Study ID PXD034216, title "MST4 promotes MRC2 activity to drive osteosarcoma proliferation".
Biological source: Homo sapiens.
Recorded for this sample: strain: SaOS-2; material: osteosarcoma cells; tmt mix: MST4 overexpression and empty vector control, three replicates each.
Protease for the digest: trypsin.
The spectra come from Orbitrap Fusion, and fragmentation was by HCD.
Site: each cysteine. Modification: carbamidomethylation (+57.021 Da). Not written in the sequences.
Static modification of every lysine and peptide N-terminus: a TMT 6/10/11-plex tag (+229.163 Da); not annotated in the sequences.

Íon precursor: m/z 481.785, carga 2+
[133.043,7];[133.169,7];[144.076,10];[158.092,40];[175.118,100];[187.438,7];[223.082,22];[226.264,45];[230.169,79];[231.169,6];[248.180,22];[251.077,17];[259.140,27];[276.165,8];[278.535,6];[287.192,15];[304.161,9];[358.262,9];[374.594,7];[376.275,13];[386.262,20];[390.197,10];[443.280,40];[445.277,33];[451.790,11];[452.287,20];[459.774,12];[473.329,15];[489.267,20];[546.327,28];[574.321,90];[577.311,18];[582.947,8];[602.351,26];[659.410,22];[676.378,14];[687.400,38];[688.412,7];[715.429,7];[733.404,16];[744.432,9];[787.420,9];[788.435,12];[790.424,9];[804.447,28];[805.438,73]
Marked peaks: [(158.09, "y1-NH3"), (175.12, "y1"), (230.17, "whole tag"), (259.14, "y2-NH3"), (276.17, "y2"), (287.19, "b1"), (358.26, "a2"), (386.26, "b2"), (443.28, "b3"), (546.33, "a4"), (574.32, "b4"), (577.31, "y5"), (659.41, "a5"), (676.38, "y6"), (687.40, "b5")]
Top hit: GVGMLTR (99%)
Calculated monoisotopic mass: 961.5582 Da | Matched intensity: 52% | Observed mass: 961.555 Da | Order not shown by the fragments: none